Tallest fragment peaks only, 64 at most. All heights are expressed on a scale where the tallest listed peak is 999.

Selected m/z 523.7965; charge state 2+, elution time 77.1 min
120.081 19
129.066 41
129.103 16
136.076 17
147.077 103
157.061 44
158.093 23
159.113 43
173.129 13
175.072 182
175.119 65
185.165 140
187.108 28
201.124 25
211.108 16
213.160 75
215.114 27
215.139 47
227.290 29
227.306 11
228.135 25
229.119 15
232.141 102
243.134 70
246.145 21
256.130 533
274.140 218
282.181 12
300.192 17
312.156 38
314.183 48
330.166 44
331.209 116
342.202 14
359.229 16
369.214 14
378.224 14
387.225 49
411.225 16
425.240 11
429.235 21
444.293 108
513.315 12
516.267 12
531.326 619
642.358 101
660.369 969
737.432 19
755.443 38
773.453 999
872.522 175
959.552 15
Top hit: SSVLESIVGR 0.99
Chemical formula: C44H79N13O16; Backbone bonds with an ion: 9 of 9; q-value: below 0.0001; Precursor neutral mass: 1045.578 Da; Residues the ladder does not order: none
Identified fragments:
175.119,y1
232.141,y2
331.209,y3
444.293,y4
531.326,y5
660.369,y6
773.453,y7
872.522,y8
959.552,y9
175.072,b2
274.140,b3
387.225,b4
516.267,b5
158.093,y1-17
215.114,y2-17
314.183,y3-17
513.315,y5-18
642.358,y6-18
755.443,y7-18
378.224,y7-18^2+
157.061,b2-18
256.130,b3-18
369.214,b4-18
147.077,a2
246.145,a3
359.229,a4
159.113,internal-SV-28
173.129,internal-SI-28
185.165,internal-VL-28
187.108,internal-SV
201.124,internal-SI
213.160,internal-VL
215.139,internal-LE-28
243.134,internal-LE
282.181,internal-SVL-18
300.192,internal-SVL
312.156,internal-LES-18
330.166,internal-LES
342.202,internal-VLE
429.235,internal-SVLE

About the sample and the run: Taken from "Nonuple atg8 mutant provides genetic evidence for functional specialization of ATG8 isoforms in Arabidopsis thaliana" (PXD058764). Sample source (organism): Arabidopsis thaliana. Sample conditions: strain: Col-0; material: seedlings, 7-day-old; extract: streptavidin pull-down of biotinylated proteins, on-bead trypsin digest. Digestion: trypsin. Spectra were recorded on Orbitrap Exploris 480 using HCD fragmentation.